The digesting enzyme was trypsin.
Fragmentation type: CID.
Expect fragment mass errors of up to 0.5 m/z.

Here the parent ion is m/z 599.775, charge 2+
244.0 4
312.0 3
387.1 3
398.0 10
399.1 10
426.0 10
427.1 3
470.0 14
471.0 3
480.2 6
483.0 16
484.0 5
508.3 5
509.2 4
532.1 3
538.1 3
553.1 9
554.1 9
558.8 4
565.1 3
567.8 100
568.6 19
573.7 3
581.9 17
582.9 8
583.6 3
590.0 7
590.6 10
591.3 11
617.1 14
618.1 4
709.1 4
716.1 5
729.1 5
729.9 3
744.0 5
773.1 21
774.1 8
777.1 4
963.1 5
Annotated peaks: 312.0 y2 +HR; 399.1 y3 +S; 470.0 y4 +A; 617.1 y5 +M[+15.9949]; 716.1 y6 +V; 773.1 y7 +G; 387.1 y7^2+; 480.2 y8^2+ +W; 426.0 b4; 483.0 b5 +G; 729.1 b7 +VM[+15.9949]; 565.1 b6-NH3; 398.0 a4; 590.6 precursor-H2O^2+; 427.1 b4 isotope; 471.0 y4 isotope; 484.0 b5 isotope; 618.1 y5 isotope; 774.1 y7 isotope
Proposed peptides:
#1 [-17.0265]-QAGWGVM[+15.9949]ASHR: 0.99
Mods: cyclisation to pyroglutamate on the N-terminus and oxidation on M7 | Molecular formula: C51H75N17O15S | Matched intensity: 40% | Cleavages seen: 7 of 10 | Neutral mass: 1197.535 Da | Residues whose order the peaks leave open: Q1-G3, H10-R11